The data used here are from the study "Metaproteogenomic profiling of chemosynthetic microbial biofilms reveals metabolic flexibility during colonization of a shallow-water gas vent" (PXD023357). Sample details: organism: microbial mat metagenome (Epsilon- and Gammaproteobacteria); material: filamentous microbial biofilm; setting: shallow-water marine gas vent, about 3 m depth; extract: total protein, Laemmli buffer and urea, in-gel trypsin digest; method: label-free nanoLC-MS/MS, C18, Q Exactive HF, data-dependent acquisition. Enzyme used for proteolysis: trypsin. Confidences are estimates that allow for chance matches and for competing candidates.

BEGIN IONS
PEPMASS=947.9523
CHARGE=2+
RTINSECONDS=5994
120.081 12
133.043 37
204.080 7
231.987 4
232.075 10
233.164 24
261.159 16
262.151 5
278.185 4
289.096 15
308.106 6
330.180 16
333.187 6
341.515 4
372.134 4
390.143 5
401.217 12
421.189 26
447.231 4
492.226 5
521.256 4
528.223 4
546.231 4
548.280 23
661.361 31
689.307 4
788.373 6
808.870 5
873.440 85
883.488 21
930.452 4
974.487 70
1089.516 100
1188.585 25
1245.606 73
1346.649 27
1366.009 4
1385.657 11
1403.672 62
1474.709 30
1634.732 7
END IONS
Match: LFC(cam)AGSGIN(deam)TPDITNASR - 99%
Elemental formula: C79H127N23O29S | Error: +0.5 ppm | Explained intensity: 77% | Bonds covered: 12 of 17 | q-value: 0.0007 | Order taken from the database: L1-F2, S6-I8, P11-D12, S17-R18
Ions assigned:
m/z 120.081: Imm-F
m/z 133.043: Imm-C(cam)
m/z 204.080: C(cam)A-28 internal
m/z 232.075: C(cam)A internal
m/z 233.164: a2
m/z 261.159: b2
m/z 262.151: y2
m/z 289.096: C(cam)AG internal
m/z 308.106: FC(cam) internal
m/z 333.187: y3
m/z 421.189: b3
m/z 447.231: y4
m/z 492.226: b4
m/z 548.280: y5
m/z 661.361: y6
m/z 788.373: b8-18
m/z 808.870: y16-18^2
m/z 873.440: y8
m/z 974.487: y9
m/z 1089.516: y10
m/z 1346.649: y13
m/z 1385.657: y14-18
m/z 1403.672: y14
m/z 1474.709: y15
m/z 1634.732: y16